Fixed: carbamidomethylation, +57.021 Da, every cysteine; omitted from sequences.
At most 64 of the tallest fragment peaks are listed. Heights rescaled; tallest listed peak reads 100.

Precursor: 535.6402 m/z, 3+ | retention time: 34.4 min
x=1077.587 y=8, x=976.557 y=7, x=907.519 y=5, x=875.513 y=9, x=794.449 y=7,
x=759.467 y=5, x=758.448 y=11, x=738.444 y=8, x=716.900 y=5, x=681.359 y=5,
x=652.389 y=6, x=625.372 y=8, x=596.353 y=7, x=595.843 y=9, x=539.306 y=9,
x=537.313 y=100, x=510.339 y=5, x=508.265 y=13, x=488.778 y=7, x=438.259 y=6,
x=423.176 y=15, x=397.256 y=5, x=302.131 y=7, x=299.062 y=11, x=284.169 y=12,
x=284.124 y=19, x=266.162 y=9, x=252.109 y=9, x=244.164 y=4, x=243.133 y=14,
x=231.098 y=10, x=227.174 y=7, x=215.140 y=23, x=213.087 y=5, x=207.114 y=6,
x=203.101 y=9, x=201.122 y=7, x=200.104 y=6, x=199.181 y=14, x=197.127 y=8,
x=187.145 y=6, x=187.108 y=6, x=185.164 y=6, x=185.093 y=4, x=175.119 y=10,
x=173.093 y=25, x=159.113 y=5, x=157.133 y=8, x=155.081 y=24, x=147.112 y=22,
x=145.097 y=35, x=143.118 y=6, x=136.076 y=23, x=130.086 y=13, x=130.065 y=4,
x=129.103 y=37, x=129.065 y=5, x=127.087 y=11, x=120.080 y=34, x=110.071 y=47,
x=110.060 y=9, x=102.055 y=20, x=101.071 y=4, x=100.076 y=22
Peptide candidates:
- ATEIITTHIDILHK - 99%
Molecular formula: C72H121N19O22
Calculated mass: 1603.8934 Da
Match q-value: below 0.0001
Observed mass: 1603.899 Da
Order taken from the database: A1-T2
Peak assignments: 102.055 is imm(E) | 110.071 is imm(H) | 129.103 is y1-H2O | 130.086 is y1-NH3 | 145.097 is a2 | 147.112 is y1 | 155.081 is b2-H2O | 173.093 is b2 | 266.162 is y2-H2O | 284.124 is b3-H2O | 284.169 is y2 | 302.131 is b3 | 397.256 is y3 | 438.259 is y7++ | 488.778 is y8++ | 510.339 is y4 | 539.306 is y9++ | 595.843 is y10++ | 625.372 is y5 | 652.389 is y11++ | 716.900 is y12++ | 738.444 is y6 | 875.513 is y7 | 976.557 is y8 | 1077.587 is y9

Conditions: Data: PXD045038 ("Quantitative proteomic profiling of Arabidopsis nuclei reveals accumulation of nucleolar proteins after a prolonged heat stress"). The sample was prepared from Arabidopsis thaliana. Recorded for this sample: strain: Col-0; material: seedling nuclei; time: 15-day-old seedlings; medium: MS medium with 1% sucrose; extract: nuclear protein extract. Proteolysis: trypsin. Measurements were performed with Q Exactive Plus as the instrument.